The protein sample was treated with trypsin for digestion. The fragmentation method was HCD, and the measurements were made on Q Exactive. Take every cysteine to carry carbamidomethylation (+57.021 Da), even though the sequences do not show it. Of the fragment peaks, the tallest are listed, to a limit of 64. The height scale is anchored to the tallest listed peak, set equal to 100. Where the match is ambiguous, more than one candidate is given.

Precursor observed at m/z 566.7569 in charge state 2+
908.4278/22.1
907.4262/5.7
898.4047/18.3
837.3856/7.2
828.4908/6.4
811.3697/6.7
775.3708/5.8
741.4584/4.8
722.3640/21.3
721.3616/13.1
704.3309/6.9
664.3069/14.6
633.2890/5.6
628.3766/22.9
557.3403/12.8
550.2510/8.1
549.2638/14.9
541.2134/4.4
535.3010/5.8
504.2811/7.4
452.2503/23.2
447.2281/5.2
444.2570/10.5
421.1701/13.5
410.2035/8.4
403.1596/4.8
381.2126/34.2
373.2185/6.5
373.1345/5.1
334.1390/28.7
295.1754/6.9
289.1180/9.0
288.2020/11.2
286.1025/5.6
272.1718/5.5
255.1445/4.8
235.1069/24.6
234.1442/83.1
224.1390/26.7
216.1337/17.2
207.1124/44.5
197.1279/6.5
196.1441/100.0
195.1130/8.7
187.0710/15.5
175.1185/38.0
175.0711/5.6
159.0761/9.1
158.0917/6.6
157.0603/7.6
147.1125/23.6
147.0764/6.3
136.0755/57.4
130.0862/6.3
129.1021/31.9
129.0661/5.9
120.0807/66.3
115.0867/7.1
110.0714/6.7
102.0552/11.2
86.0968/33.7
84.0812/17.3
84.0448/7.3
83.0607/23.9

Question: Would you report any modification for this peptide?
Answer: No, nothing to report.

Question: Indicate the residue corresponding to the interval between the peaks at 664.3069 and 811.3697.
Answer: Gap: 147.0628 | Match: phenylalanine (F) | Residue mass: 147.0684

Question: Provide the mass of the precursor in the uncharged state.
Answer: Computed: 1131.499 Da. Method: (m/z − 1.00728) × 2.

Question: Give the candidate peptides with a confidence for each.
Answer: YASFCSEIR, 0.99

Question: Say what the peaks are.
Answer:
imm. F 120.0807
imm. Y 136.0755
a2 207.1124
y1 175.1185
imm. L/I 86.0968
b2 235.1069
y7 898.4047
y5 664.3069
imm. E 102.0552
y2 288.2020
y4 504.2811
imm. E-18 84.0448
y6 811.3697
y1-17 158.0917